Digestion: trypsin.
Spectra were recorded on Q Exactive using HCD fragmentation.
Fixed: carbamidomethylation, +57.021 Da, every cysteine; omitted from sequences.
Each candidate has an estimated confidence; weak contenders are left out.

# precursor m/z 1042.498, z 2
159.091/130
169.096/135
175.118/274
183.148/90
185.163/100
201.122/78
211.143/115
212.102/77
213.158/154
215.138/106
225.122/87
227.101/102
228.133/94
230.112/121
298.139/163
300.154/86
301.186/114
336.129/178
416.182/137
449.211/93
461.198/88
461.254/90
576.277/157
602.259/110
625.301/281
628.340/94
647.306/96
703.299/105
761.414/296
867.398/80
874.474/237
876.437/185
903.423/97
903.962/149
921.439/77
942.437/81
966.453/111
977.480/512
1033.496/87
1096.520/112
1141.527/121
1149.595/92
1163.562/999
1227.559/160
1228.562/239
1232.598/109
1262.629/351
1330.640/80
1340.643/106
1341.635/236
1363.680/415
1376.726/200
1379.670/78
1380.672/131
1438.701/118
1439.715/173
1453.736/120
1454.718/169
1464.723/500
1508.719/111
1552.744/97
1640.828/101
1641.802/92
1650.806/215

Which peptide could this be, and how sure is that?
SSTGTWTTVWTDGLTSLDR 0.99

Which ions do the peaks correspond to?
159.091 immonium W; 175.118 y1; 201.122 internal-TV; 215.138 internal-LT; 602.259 b6-H2O; 703.299 b7-H2O; 761.414 y7; 876.437 y8; 903.423 b9-H2O; 977.480 y9; 1033.496 precursor-H2O 2+; 1163.562 y10; 1262.629 y11; 1363.680 y12; 1464.723 y13; 1650.806 y14

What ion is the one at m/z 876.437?
The annotation at m/z 876.437 is y8, which stands for the last 8 residues (DGLTSLDR), charge 1+.